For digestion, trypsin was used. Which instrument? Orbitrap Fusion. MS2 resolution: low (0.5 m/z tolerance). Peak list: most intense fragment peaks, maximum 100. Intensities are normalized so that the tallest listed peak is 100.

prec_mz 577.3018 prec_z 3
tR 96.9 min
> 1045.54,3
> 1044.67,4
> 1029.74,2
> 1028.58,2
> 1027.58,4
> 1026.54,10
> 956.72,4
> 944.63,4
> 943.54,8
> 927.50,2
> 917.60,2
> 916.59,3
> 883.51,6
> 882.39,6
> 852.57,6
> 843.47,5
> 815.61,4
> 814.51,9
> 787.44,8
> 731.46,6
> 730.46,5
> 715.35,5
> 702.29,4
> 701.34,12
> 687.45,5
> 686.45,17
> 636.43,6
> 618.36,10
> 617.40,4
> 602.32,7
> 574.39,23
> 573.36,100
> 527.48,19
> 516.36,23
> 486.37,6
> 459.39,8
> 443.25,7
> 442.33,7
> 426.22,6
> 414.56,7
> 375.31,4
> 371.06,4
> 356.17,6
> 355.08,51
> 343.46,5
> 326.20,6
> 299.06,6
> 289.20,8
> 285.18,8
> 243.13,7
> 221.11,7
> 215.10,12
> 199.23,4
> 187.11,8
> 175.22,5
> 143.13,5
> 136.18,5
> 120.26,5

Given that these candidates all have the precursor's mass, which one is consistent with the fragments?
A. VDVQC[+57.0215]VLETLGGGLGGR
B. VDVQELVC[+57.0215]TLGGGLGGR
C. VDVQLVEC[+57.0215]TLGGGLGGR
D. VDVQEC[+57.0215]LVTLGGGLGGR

Candidate A. Ion types: b and y; matched: 17 for A, 13 for B, 13 for C and 14 for D.

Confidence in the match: 99%
Matched peaks:
175.22: y1
187.11: a2
215.10: b2
289.20: y3
459.39: y5
516.36: y6
573.36: y7
574.39: y7 M+1
602.32: b5
686.45: y8
687.45: y8 M+1
701.34: b6
702.29: b6 M+1
787.44: y9
814.51: b7
815.61: b7 M+1
916.59: y10
917.60: y10 M+1
943.54: b8
944.63: b8 M+1
1026.54: b9-18
1044.67: b9
1045.54: b9 M+1